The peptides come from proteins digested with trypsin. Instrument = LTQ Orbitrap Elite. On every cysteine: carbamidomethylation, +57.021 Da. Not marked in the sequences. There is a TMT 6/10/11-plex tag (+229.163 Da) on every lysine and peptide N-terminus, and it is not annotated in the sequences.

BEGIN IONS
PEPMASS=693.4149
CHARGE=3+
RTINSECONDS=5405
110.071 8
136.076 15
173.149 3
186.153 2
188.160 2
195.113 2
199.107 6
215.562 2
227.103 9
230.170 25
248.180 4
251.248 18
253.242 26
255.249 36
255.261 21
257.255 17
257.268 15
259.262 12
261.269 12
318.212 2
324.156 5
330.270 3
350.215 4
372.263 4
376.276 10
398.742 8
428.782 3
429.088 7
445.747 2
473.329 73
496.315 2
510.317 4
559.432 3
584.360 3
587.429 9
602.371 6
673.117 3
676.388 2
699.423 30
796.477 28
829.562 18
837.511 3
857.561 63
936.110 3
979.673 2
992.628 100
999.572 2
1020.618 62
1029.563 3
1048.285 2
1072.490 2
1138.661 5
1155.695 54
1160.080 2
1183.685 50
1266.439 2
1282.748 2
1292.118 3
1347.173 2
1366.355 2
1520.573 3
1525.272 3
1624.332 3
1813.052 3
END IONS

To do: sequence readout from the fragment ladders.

Given a precursor m/z of 693.4149 and a charge of 3+, the neutral mass equals 2077.223 Da.

From the C-terminus, the y series, with water plus one proton (19.018) as its origin:
y1 376.276: +357.258 = K(+229.16)
y2 473.329: +97.053 = P
y3 602.371: +129.042 = E
y4 699.423: +97.052 = P
y5 796.477: +97.054 = P
From the end of the y ladder to the whole peptide (MH+): 1281.75 = a gap that this step does not resolve

b series, read from the N-terminus, beginning at a proton (1.007):
b1 587.429: +586.422 = K(+229.16) with the terminal +229.16
b ion 857.561: +270.132 = perhaps N + R (order unknown)
b ion 1020.618: +163.057 = Y
b ion 1183.685: +163.067 = Y
b ion 1282.748: +99.063 = V

These singly charged ions give only part of the sequence: K[270.132]YYVPPEPK.

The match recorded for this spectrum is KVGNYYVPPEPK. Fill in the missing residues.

The gap of 270.132 is VGN, calculated 270.133.
The peptide's calculated mass is 2077.218 Da.

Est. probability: 99%
Assigned peaks: 376.276 is y1, 473.329 is y2, 602.371 is y3, 699.423 is y4, 350.215 is y4^2, 796.477 is y5, 398.742 is y5^2, 587.429 is b1, 372.263 is b3^2, 857.561 is b4, 1020.618 is b5, 1183.685 is b6, 1282.748 is b7, 584.360 is y3-H2O, 559.432 is a1, 829.562 is a4, 992.628 is a5, 1155.695 is a6, 195.113 is PP internal, 199.107 is PE-CO internal, 227.103 is PE internal, 324.156 is PPE internal, 136.076 is Y immonium, 230.170 is tag ion